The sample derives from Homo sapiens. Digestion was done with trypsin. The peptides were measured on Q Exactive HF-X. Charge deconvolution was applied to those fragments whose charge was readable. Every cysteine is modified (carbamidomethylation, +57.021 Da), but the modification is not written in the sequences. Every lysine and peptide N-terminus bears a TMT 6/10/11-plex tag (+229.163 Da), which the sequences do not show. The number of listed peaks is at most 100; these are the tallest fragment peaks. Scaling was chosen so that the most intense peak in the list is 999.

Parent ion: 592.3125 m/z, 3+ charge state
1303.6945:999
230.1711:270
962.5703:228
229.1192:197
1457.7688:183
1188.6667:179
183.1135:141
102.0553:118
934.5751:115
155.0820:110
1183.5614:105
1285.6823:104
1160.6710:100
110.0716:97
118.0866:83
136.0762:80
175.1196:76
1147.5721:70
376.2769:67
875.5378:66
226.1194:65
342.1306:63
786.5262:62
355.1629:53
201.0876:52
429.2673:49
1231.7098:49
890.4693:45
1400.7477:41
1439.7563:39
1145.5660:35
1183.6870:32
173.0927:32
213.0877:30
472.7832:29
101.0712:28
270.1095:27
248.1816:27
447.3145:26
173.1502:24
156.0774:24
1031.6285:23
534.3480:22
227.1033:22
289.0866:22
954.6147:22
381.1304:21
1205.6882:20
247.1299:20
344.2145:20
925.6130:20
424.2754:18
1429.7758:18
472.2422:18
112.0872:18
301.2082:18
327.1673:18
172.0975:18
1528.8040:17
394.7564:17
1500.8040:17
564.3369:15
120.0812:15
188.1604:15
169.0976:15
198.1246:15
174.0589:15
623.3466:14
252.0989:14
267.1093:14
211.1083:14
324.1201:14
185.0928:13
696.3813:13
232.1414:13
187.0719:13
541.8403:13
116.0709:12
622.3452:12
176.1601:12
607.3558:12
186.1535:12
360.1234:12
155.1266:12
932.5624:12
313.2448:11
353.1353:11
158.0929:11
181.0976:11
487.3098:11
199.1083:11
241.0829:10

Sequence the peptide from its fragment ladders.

A precursor at m/z 592.3125 with charge 3+ means a neutral mass of 1773.916 Da.

Stepping through the y ions from the C-terminus, beginning from water plus a proton (19.018):
y1 118.0866: +99.0688 = V
y2 247.1299: +129.0433 = E
y? 472.2422: +225.1123 = perhaps P + Q (order unknown)
The gap from the last y ion to the whole peptide (MH+) is 1302.68, which corresponds to a gap that this step does not resolve

From the N-terminus, the b series, with one proton (1.007) as its origin:
b1 344.2145: +343.2072 = N with the terminal +229.16
b? 875.5378: +531.3233 = a gap that this step does not resolve
b? 962.5703: +87.0325 = S
b? 1188.6667: +226.0964 = perhaps E + P (order unknown)
b? 1303.6945: +115.0278 = D
b? 1400.7477: +97.0532 = P
b? 1457.7688: +57.0211 = G
b? 1528.8040: +71.0352 = A
Mass difference, last b ion to MH+ minus H2O: 228.11 = perhaps D + L/I, or E + V, or M + P (order unknown)

Together the steps give N<gap 531.3233>S<gap 226.0964>DPGAEV, with each open stretch written as its mass.

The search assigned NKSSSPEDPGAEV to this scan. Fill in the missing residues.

K[TMT6plex]SS accounts for the 531.3233 gap (calc. 531.322).
PE accounts for the 226.0964 gap (calc. 226.095).
The whole peptide comes to 1773.915 Da, against 1773.916 measured.

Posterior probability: 0.99
Fragment assignments:
- 102.0553: imm(E)
- 118.0866: y_1
- 155.0820: internal PG
- 173.0927: internal AE-CO
- 185.0928: internal SP
- 199.1083: internal PE-CO
- 201.0876: internal AE
- 213.0877: internal DP
- 226.1194: internal PGA
- 227.1033: internal PE
- 229.1192: y_2-H2O
- 230.1711: whole tag
- 247.1299: y_2
- 270.1095: internal DPG
- 324.1201: internal PED-H2O
- 342.1306: internal PED
- 344.2145: b_1
- 355.1629: internal PGAE
- 394.7564: b_3(2+)
- 429.2673: b_4-H2O(2+)
- 472.2422: y_5
- 472.7832: b_5-H2O(2+)
- 875.5378: b_4
- 934.5751: a_5
- 962.5703: b_5
- 1160.6710: a_7
- 1188.6667: b_7
- 1285.6823: b_8-H2O
- 1303.6945: b_8
- 1400.7477: b_9
- 1429.7758: a_10
- 1439.7563: b_10-H2O
- 1457.7688: b_10
- 1500.8040: a_11
- 1528.8040: b_11